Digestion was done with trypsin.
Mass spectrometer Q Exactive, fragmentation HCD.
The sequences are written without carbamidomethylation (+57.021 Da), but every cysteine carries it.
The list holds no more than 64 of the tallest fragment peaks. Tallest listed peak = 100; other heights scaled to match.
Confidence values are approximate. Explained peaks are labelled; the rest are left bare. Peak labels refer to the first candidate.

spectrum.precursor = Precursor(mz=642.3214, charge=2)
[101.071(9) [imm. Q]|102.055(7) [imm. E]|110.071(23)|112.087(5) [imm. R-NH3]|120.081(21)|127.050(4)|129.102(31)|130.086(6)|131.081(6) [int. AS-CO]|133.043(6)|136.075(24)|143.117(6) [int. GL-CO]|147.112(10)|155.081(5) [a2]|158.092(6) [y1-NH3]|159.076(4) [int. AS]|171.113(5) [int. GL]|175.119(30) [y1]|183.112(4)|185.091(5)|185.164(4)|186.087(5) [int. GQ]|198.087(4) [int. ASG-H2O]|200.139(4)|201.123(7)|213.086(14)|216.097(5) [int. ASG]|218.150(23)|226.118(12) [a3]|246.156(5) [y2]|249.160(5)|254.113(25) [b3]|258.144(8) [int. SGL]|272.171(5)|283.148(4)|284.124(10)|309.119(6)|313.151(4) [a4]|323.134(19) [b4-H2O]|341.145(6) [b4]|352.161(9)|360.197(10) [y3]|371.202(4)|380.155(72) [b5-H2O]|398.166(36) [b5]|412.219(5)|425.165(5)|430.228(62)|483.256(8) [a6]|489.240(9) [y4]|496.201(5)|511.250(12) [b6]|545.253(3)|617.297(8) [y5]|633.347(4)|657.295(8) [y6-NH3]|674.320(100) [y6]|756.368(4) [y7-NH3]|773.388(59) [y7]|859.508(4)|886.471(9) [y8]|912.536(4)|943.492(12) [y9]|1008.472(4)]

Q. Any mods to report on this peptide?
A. Yes. To be listed: cyclisation to pyroglutamate on the N-terminus.

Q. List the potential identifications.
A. (-17.03)-QAASGLVGQENAR
ID confidence: 99%
Other contenders: none close

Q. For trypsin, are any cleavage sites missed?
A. None were missed.